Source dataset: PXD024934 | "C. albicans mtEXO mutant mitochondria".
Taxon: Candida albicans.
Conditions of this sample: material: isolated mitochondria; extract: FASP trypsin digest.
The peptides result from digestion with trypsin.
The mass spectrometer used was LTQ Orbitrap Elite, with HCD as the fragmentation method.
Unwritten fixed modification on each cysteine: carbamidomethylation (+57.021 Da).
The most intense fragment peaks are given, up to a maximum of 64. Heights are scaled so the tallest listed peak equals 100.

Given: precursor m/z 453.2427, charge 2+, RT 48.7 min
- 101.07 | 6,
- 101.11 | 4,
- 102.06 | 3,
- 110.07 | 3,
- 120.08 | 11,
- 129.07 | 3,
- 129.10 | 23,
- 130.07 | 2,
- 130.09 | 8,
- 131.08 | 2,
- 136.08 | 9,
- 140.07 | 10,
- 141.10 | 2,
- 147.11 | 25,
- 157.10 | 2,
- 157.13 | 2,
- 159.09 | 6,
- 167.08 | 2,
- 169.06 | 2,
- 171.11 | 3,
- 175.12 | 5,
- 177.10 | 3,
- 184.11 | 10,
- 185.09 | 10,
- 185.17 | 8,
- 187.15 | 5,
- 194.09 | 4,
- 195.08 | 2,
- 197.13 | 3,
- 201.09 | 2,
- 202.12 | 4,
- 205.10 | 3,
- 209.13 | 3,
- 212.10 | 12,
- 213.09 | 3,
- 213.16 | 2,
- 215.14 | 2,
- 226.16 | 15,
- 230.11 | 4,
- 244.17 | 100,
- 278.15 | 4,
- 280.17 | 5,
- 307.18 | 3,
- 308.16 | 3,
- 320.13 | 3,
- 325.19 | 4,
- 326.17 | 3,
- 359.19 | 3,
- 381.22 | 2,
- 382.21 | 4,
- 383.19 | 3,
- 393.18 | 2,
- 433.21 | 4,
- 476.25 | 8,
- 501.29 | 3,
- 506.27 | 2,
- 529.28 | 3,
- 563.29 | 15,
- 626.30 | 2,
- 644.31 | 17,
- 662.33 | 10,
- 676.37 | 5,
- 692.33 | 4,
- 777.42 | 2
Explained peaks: 101.07 a1 | 101.11 Imm-K | 120.08 Imm-F | 129.10 y1-H2O | 130.09 y1-NH3 | 147.11 y1 | 171.11 int(LG) | 177.10 int(GF-CO) | 187.15 int(TL-CO) | 197.13 int(TL-H2O) | 202.12 a2 | 205.10 int(GF) | 212.10 b2-H2O | 213.09 b2-NH3 | 215.14 int(TL) | 226.16 y2-H2O | 230.11 b2 | 244.17 y2 | 320.13 int(GFD) | 325.19 b3-H2O | 326.17 b3-NH3 | 359.19 y3 | 382.21 b4-H2O | 383.19 b4-NH3 | 433.21 int(LGFD) | 506.27 y4 | 529.28 b5-H2O | 563.29 y5 | 644.31 b6-H2O | 676.37 y6 | 777.42 y7
Sequence: QTLGFDPK [very high]
Molecular formula: C41H64N10O13; Calculated mass: 904.4654 Da; Intensity explained: 69%; Bonds covered: 7 of 7; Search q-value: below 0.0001; Protein: Mitochondrial import inner membrane translocase subunit TIM23 (TIM23, Q59YG5); Precursor neutral mass: 904.471 Da; Order not shown by the fragments: none